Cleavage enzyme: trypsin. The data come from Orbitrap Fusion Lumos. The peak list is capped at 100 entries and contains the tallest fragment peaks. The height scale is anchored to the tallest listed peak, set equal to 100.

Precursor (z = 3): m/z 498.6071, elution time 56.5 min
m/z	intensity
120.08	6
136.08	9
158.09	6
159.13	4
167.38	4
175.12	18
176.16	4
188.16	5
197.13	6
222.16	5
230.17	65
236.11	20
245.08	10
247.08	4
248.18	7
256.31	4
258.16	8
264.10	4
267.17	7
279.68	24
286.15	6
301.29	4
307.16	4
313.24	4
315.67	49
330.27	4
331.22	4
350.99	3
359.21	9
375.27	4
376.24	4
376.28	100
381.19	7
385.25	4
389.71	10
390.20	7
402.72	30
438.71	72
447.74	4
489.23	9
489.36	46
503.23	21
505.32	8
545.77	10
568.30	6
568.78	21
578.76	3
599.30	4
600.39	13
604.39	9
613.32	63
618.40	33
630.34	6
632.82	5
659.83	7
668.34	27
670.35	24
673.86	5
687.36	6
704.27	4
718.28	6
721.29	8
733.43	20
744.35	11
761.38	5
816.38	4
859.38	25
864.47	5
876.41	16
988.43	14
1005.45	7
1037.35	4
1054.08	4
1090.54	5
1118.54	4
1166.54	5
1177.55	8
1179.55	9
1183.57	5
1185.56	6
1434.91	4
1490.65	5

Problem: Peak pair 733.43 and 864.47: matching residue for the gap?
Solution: The gap comes to 131.04. The residue that fits is methionine (M), residue mass 131.04.

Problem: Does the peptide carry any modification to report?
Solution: Yes, it is modified: a TMT 6/10/11-plex tag on the N-terminus and a TMT 6/10/11-plex tag on K8.

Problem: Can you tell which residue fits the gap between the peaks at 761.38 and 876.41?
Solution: The peaks are 115.03 apart, matching aspartate (D) with residue mass 115.03.

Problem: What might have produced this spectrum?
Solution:
* (tmt)-ERDMDELK(tmt) [high, 99%]

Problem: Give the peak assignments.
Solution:
230.17,whole tag
245.08,internal-DE
247.08,internal-DM
258.16,b2^2
307.16,b3-NH3^2
315.67,b3^2
331.22,a1
359.21,b1
376.28,y1
381.19,b4^2
438.71,b5^2
489.36,y2
503.23,b6^2
568.30,y7^2
600.39,y3-H2O
613.32,b3-NH3
618.40,y3
630.34,b3
733.43,y4
744.35,b4-NH3
761.38,b4
859.38,b5-NH3
864.47,y5
876.41,b5
988.43,b6-NH3
1005.45,b6
1090.54,a7
1118.54,b7

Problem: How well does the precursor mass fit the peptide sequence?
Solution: Compared with the calculated m/z (498.6060), the error amounts to +2.2 ppm.

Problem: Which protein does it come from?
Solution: Sodium/potassium-transporting ATPase subunit alpha-1 (Atp1a1, Q8VDN2), residues 29 to 36.

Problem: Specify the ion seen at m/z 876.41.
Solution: That peak, m/z 876.41, is b5: the first 5 residues (ERDMD), charge 1+.